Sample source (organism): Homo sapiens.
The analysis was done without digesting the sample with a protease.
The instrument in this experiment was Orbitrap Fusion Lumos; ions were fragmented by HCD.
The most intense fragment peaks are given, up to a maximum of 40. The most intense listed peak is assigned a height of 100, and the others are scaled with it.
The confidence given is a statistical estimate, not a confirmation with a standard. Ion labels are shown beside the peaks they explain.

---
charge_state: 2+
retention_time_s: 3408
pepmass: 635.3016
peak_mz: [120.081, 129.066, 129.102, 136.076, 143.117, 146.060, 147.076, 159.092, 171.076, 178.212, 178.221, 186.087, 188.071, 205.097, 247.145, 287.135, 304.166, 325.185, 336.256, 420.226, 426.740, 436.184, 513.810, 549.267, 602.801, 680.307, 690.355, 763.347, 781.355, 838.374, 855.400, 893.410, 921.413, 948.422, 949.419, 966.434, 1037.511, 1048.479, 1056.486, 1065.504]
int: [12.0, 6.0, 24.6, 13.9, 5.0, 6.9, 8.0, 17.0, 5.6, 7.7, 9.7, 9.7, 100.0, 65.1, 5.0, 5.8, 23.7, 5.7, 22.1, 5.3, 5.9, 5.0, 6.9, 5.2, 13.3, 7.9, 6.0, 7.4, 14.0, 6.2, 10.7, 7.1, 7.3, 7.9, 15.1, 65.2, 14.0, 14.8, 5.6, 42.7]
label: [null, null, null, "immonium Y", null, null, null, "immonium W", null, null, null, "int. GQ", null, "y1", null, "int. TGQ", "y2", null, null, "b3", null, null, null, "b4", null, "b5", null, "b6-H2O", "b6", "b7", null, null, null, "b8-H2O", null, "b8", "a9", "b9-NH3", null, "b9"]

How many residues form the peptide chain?
It has 10 residues.

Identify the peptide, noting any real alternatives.
KYQEMTGQVW (confident)